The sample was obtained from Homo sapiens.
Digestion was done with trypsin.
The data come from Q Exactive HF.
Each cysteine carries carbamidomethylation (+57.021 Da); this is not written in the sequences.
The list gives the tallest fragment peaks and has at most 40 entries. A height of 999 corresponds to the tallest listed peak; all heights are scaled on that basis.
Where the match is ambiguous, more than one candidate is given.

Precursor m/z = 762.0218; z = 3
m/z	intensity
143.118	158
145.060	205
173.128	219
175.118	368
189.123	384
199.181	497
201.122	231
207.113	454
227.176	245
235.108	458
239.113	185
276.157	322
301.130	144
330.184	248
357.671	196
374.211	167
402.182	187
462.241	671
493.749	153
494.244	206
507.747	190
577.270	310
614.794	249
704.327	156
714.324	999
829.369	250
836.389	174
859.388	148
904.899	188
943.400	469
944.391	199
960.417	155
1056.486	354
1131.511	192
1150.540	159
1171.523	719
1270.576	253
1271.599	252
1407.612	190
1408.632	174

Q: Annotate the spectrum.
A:
y1 175.12
y3 462.24
y4 577.27
y5 714.32
y5²⁺ 357.67
y6 829.37
y7 943.40
y8 1056.49
y9 1171.52
y10 1270.58
y11²⁺ 704.33
y13²⁺ 836.39
y14²⁺ 904.90
b2 235.11
b8²⁺ 507.75
b10²⁺ 614.79
y15-NH3²⁺ 960.42
b3-H2O 330.18
a2 207.11
int SI-CO 173.13
int SI 201.12
int HT 239.11
int YH 301.13

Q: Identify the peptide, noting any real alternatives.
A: FSIQHTYHVDINDHDWTR (prob. 99%)

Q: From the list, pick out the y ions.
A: y1, y3, y4, y5, y6, y7, y8, y9, y10, y11, y13 and y14.

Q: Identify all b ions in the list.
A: b2, b8 and b10.